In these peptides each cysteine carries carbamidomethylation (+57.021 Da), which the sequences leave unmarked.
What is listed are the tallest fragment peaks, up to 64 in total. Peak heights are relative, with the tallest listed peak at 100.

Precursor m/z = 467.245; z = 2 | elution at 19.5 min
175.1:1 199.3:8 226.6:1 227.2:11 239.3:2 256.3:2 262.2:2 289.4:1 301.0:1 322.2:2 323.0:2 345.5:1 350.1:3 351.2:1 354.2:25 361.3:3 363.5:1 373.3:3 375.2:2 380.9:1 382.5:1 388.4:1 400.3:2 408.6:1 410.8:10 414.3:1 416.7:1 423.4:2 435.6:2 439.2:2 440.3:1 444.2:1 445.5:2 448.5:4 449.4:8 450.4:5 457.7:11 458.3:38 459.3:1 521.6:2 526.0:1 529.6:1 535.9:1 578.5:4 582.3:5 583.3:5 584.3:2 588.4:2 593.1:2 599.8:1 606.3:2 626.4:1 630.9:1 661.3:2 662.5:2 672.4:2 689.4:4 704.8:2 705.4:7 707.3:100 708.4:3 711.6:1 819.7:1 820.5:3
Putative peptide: ILEGCVSR 99%
Modifications: only the fixed ones
Formula: C38H68N12O13S
Calculated mass: 932.4750 Da
Explained intensity: 63%
Bond coverage: 4 of 7
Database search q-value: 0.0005
Precursor neutral mass: 932.475 Da
Assignments: 262.2 y2; 361.3 y3; 707.3 y6; 354.2 y6^2; 820.5 y7; 410.8 y7^2; 227.2 b2; 689.4 y6-18; 199.3 a2; 458.3 p-18^2; 708.4 y6+i

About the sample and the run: The biological source of the sample is Verticillium longisporum. Recorded for this sample: strain: Vl43; material: culture supernatant (exoproteome); medium: simulated xylem medium; time: 4 days in test medium after 4 days pre-culture. Proteins were cut into peptides with trypsin. How were the spectra acquired? On LTQ Orbitrap Velos, using CID. Expect fragment mass errors of up to 0.5 m/z.